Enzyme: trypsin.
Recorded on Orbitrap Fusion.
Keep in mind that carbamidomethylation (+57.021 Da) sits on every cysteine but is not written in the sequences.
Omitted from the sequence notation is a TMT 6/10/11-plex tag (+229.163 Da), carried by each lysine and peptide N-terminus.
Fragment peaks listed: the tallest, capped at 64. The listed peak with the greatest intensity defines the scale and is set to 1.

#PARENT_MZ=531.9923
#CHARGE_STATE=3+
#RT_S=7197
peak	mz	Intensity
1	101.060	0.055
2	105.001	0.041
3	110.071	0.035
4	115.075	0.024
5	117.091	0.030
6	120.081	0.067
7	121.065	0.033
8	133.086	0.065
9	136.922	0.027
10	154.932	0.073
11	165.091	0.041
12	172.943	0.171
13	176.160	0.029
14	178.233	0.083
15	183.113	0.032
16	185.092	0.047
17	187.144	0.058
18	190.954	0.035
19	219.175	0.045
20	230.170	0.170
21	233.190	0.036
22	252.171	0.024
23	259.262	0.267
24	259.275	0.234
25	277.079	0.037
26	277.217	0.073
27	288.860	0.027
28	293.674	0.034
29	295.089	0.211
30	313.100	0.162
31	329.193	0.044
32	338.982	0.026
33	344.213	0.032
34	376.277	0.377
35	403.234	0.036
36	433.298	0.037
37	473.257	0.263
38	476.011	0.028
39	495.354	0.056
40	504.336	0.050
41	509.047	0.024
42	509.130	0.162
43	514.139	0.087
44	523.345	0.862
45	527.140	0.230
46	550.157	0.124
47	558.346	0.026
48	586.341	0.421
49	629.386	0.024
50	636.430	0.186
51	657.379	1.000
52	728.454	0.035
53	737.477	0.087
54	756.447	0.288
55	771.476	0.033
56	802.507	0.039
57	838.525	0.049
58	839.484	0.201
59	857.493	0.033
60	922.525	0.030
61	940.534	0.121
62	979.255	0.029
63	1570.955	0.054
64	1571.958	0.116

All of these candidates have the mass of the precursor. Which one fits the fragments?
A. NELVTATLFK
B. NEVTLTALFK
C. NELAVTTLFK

C: NELAVTTLFK.

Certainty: almost certain
Annotation: 376.277 is y1 | 523.345 is y2 | 636.430 is y3 | 737.477 is y4 | 838.525 is y5 | 344.213 is b1 | 473.257 is b2 | 586.341 is b3 | 657.379 is b4 | 756.447 is b5 | 857.493 is b6 | 839.484 is b6-H2O | 940.534 is b7-H2O | 558.346 is a3 | 629.386 is a4 | 728.454 is a5 | 120.081 is Imm-F | 230.170 is whole tag